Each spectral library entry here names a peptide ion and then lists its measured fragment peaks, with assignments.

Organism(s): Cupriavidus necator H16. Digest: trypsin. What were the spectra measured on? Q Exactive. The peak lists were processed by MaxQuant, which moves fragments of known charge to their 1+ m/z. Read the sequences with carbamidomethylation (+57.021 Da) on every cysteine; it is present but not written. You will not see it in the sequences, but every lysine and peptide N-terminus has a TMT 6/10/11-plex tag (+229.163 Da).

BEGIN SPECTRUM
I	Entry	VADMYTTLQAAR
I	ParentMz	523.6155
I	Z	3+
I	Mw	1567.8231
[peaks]
101.072   6.62 (imm Q)
102.056   3.56
104.054   11.85 (imm M)
110.072   11.77
119.050   4.17
120.082   10.46
136.076   82.36 (imm Y)
143.119   11.22
158.093   8.26 (y1-NH3)
159.092   4.29
168.078   4.65
173.151   8.11
175.120   22.32 (y1)
185.093   5.58
186.154   5.27
187.145   7.17
212.104   4.93
229.131   4.15 (y2-NH3)
230.171   62.38 (whole tag)
242.151   3.63 (internal LQ)
246.157   4.68 (y2)
301.245   5.31 (a1)
315.261   7.14
317.195   9.53 (y3)
329.240   8.38 (b1)
343.256   11.70
376.277   38.34
386.262   11.11
400.278   6.49 (b2)
409.172   4.42
428.226   5.09 (y4-NH3)
443.683   5.01
444.303   6.16
445.254   20.13 (y4)
473.330   9.13
475.346   7.90
479.201   5.95
489.361   11.83
515.305   67.11 (b3)
528.372   5.35
543.371   4.58
557.387   4.56
558.338   15.03 (y5)
573.311   3.97
618.350   4.07 (a4)
627.404   4.98
646.344   33.23 (b4)
659.385   14.28 (y6)
703.493   8.71
713.440   6.58
760.431   12.32 (y7)
762.281   6.19
781.412   3.80 (a5)
809.408   7.09 (b5)
826.520   3.53
834.265   5.18
890.623   9.72
891.623   17.76
892.447   5.09 (b6-H2O)
1045.542   10.11
1045.742   100.00
1411.725   3.92
1412.850   3.69
1549.951   4.86
END SPECTRUM
Estimated confidence: 99%

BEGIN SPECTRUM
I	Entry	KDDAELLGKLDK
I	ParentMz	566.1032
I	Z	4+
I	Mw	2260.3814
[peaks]
102.056   2.98 (imm E)
118.087   1.08
120.081   1.28
136.076   2.04
155.127   1.08
159.092   1.20
173.150   1.85
175.120   1.07
215.140   1.00
230.171   11.84 (whole tag)
346.266   3.13
376.277   9.43 (y1)
447.313   1.14
491.304   2.62 (y2)
515.305   1.18
559.435   1.10 (a1)
604.388   2.81 (y3)
630.473   1.28
644.347   4.23
660.341   1.10
702.458   7.70 (b2)
720.467   1.34
745.501   1.68
757.429   1.55
771.410   1.20
773.425   1.24
817.485   18.24 (b3)
864.552   1.51
885.470   3.59
888.522   1.23 (b4)
902.466   1.71
977.083   2.08
989.570   3.52 (a5)
1017.565   10.47 (b5)
1018.669   4.34 (y5)
1102.655   2.12
1243.732   3.49 (b7)
1244.837   3.07 (y7)
1289.795   1.07
1300.755   1.14 (b8)
1373.879   1.42 (y8)
1444.916   7.32 (y9)
1502.891   1.54
1559.943   3.02 (y10)
1658.014   1.70 (b9)
1731.003   1.73
1877.105   1.43
1886.126   6.62 (b11)
1904.134   2.10
1929.120   1.43
1934.133   1.31
1946.135   2.72
1949.137   1.61
1951.152   2.94
1954.145   2.21
2033.242   1.63
2086.248   1.37
2088.257   3.61
2106.273   54.30
2243.386   2.45
2261.394   100.00 (precursor)
END SPECTRUM
Estimated confidence: 99%